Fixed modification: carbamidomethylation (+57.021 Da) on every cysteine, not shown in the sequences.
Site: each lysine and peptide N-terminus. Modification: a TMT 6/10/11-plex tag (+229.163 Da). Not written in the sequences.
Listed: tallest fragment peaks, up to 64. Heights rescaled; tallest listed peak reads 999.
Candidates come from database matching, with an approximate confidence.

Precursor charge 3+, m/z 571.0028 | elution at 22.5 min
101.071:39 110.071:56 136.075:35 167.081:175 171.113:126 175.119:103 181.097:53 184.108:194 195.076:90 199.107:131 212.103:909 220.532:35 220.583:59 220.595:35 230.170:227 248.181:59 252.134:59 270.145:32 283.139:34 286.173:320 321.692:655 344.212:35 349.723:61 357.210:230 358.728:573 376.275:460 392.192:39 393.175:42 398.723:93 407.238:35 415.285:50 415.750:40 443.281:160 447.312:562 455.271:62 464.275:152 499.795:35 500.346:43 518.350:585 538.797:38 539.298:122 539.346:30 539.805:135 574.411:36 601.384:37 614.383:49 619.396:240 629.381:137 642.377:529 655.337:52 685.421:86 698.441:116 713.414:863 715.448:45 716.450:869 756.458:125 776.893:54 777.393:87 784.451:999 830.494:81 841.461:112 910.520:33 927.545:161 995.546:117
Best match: GGVQAAAPNPTAAK
Match confidence: secure, 99%
PTMs: only the fixed ones; Molecular formula: C69[13C]8H129N19[15N]2O22; Calculated monoisotopic mass: 1709.9830 Da; Mass error: +2.1 ppm; Explained intensity: 75%; Bond coverage: 11 of 13; Source protein: cytochrome-c3 hydrogenase (DQK91_07030, A0A6P1ZIM3); Position in protein: 166-179; Protein's organism: Oceanidesulfovibrio marinus; Neutral mass: 1709.987 Da; Cleavage: one end was not made by the enzyme; Order not fixed by the main ion series: G1-G2, Q4-A5
Peak annotations:
101.071 → immonium Q
171.113 → PT-CO internal
181.097 → PT-H2O internal
184.108 → PN-CO internal
199.107 → PT internal
212.103 → PN internal
230.170 → cleaved tag
252.134 → PTA-H2O internal
270.145 → PTA internal
283.139 → APN internal
344.212 → b2
349.723 → y5-H2O 2+
358.728 → y5 2+
376.275 → y1
407.238 → y6-NH3 2+
415.285 → a3
415.750 → y6 2+
443.281 → b3
447.312 → y2
455.271 → y7-H2O 2+
464.275 → y7 2+
499.795 → y8 2+
518.350 → y3
601.384 → y4-H2O
614.383 → a5
619.396 → y4
642.377 → b5
685.421 → a6
698.441 → y5-H2O
713.414 → b6
716.450 → y5
756.458 → a7
784.451 → b7
830.494 → y6
910.520 → y7-NH3
927.545 → y7
995.546 → b9

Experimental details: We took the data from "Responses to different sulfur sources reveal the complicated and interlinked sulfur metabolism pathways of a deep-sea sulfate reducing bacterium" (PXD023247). The material is from Oceanidesulfovibrio marinus. A sulfate-reducing bacterium isolated from deep-sea cold seep sediment was grown in sulfate-reducing medium with different added sulfur sources (sulfate, thiosulfate, sulfite, sulfide) or incubated in situ at a cold seep versus the laboratory, and its proteome was compared by TMT-labelled quantitative proteomics. The runs are high-pH reverse-phase fractions of a pooled TMT-labelled peptide mixture. Conditions of this sample: run type: fraction series; strain: CS1; material: cells. Digestion protease: trypsin. How were the spectra acquired? On Q Exactive Plus, using HCD.